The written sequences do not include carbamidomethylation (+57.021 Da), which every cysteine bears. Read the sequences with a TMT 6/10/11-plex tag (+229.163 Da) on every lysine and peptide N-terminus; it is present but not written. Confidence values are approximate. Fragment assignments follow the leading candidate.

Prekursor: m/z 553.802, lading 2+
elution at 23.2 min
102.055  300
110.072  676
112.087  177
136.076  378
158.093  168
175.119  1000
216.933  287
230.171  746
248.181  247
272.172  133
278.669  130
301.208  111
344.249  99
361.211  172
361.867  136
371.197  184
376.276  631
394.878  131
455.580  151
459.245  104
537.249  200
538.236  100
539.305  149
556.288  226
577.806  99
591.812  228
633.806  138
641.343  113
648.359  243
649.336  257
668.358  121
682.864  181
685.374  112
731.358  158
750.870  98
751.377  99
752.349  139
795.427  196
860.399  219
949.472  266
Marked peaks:
ion	m/z
y1+ +R	175.119
y3+ +FH	459.245
b1+ +A	301.208
b4+ +FAE	648.359
b5+ +F	795.427
y1-NH3+	158.093
imm. E	102.055
imm. H	110.072
imm. R-NH3	112.087
whole tag	230.171
Candidate: AFAEFHR
Estimated confidence: high
Other possibilities: n/a
Residues the ladder does not order: F2-E4

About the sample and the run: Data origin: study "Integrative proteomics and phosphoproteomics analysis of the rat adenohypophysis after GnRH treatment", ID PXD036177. Taxonomy: Rattus norvegicus. Sample details: material: adenohypophysis; multiplexed conditions: negative control and GnRH (gonadorelin) treated. The digest was prepared with trypsin. The instrument in this experiment was Q Exactive HF; ions were fragmented by HCD.